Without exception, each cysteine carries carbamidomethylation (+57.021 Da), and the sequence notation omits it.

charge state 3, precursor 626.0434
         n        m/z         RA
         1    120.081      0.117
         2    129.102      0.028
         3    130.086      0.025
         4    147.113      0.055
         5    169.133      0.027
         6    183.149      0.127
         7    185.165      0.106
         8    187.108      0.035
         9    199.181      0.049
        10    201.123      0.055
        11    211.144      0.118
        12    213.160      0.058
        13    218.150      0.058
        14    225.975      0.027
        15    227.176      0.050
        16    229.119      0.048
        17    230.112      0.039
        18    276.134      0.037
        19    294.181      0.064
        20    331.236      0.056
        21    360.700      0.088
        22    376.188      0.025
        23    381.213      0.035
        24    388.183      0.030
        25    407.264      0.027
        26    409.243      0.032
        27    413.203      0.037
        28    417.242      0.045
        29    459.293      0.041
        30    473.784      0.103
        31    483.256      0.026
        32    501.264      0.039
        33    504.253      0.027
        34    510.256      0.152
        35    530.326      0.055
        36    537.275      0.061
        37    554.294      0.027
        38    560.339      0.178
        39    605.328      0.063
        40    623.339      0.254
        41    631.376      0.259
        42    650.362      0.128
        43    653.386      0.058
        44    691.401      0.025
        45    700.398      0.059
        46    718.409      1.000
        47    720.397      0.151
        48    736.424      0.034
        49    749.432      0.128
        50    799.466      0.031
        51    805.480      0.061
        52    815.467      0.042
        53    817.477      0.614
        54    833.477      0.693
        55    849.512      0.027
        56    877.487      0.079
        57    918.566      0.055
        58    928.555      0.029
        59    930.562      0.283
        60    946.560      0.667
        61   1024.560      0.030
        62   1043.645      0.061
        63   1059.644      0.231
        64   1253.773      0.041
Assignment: LPPVSEPLLLVSATQLAK (0.98)
Elemental formula: C87H150N20O25; Theoretical neutral mass: 1875.1081 Da; Error: +0.1 ppm; Intensity explained: 83%; Bonds covered: 14 of 17; Organism: Scophthalmus maximus; Observed mass: 1875.108 Da; Order taken from the database: L1-P2, P3-V4, S5-E6
Fragment matches:
129.102,y1-H2O
130.086,y1-NH3
147.113,y1
183.149,a2
185.165,internal LV-CO
187.108,internal VS
199.181,internal LL-CO
201.123,y2-NH3
211.144,b2
213.160,internal LV
218.150,y2
227.176,internal LL
230.112,internal TQ
294.181,internal PPV
331.236,y3
381.213,internal PPVS
388.183,internal SATQ
407.264,b4
409.243,y8²⁺
413.203,internal PVSE
459.293,y4
510.256,internal PPVSE
560.339,y5
605.328,b6-H2O
623.339,b6
631.376,y6
700.398,y7-H2O
718.409,y7
720.397,b7
799.466,y8-H2O
805.480,a8
815.467,b8-H2O
817.477,y8
833.477,b8
918.566,a9
928.555,b9-H2O
930.562,y9
946.560,b9
1043.645,y10
1059.644,b10
1253.773,y12
Apparently also in the isolation window: DLFQVIFNTR/2 at m/z 626.84, with b2 229.119, b3 376.188, y4 537.275, y5 650.362, y6 749.432, y7 877.487, y8 1024.560

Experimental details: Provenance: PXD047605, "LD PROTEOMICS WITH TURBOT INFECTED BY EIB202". The sample was sourced from Scophthalmus maximus. Recorded for this sample: material: liver lipid droplets; time: 48 hours post-injection; treatment: PBS injection (control). Enzyme: trypsin. MS2 spectra: HCD, acquired on Q Exactive HF.